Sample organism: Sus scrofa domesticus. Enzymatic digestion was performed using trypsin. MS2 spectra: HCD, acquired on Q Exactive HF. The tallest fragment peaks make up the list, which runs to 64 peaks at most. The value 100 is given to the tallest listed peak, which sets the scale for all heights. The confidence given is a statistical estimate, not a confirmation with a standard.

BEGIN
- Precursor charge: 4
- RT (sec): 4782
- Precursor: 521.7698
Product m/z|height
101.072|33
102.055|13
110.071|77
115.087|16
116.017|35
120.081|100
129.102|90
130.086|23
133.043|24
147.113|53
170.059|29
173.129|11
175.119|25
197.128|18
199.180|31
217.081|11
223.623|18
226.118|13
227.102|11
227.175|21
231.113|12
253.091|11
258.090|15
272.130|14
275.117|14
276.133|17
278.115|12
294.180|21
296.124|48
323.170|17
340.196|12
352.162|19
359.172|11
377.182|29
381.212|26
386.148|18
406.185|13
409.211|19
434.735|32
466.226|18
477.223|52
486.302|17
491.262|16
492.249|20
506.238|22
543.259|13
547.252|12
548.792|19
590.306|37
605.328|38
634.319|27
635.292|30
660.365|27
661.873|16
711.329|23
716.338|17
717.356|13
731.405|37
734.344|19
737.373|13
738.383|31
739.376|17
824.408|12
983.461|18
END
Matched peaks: 101.072 a1, 110.071 imm H, 120.081 imm F, 129.102 y1-H2O, 130.086 y1-NH3, 133.043 imm C(cam), 147.113 y1, 276.133 b2, 340.196 int(PNK), 359.172 b3-H2O, 377.182 b3, 386.148 int(PC[+57.0215]Q), 434.735 y8^2+, 486.302 y4, 492.249 y9^2+, 548.792 y10^2+, 605.328 y11^2+, 660.365 y6, 661.873 y12^2+, 731.405 y7
Best hit: QFTPC[+57.0215]QLLIDHASSPNKK
Confidence: 0.99
Alternatives: nothing close
Calculated mass: 2083.0521 Da
Precursor error: -0.9 ppm
Matched intensity: 44%
Bond coverage: 11 of 17
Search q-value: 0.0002
Precursor neutral mass: 2083.050 Da